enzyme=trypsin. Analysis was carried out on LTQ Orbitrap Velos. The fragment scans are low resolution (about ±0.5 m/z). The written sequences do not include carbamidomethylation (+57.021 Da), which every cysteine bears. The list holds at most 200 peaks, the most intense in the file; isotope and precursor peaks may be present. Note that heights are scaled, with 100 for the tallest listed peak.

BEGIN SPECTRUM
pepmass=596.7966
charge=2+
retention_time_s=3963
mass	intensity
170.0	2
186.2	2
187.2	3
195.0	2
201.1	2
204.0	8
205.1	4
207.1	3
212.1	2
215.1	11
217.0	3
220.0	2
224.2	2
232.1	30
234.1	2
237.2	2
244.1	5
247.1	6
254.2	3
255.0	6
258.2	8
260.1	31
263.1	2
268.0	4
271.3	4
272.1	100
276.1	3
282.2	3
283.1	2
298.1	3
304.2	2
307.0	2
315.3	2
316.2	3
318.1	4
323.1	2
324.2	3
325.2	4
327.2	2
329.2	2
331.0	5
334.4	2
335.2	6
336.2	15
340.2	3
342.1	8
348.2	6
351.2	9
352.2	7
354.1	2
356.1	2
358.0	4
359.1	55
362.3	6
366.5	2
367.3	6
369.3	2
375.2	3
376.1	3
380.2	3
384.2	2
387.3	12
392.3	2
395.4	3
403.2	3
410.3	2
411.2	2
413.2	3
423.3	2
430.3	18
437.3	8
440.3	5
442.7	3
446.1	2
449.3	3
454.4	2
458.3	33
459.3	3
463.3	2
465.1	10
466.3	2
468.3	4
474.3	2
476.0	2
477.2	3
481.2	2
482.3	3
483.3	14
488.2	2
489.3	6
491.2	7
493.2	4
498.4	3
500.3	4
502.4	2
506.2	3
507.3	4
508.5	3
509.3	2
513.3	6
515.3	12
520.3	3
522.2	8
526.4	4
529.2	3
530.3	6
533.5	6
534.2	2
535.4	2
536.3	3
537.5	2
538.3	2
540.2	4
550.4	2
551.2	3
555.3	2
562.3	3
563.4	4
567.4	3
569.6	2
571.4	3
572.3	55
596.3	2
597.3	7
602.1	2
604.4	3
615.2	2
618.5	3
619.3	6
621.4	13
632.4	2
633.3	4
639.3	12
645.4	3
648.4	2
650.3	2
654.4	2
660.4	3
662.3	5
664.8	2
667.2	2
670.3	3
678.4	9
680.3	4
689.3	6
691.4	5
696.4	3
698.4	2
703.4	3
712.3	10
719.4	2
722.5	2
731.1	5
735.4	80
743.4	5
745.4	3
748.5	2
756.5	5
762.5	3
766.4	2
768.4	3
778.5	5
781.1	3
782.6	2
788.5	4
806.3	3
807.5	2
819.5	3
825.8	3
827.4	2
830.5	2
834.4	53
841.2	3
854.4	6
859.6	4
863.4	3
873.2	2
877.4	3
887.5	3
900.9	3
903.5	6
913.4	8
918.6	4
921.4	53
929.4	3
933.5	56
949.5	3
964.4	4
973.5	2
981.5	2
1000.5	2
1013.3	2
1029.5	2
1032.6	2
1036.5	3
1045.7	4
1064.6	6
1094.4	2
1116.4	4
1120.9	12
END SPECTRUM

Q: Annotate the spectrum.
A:
* 272.1 = y2
* 387.3 = y3
* 515.3 = y5
* 572.3 = y6
* 735.4 = y7
* 834.4 = y8
* 933.5 = y9
* 1032.6 = y10
* 260.1 = b2
* 359.1 = b3
* 621.4 = b5
* 678.4 = b6
* 921.4 = b9
* 254.2 = y2-18
* 903.5 = b9-18
* 1000.5 = b10-18
* 232.1 = a2
* 430.3 = a4
* 458.3 = y4 or b4

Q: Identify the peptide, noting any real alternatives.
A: CVVVYGGADPR
P(correct): 99%

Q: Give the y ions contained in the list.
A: y2, y3, y5, y6, y7, y8, y9 and y10.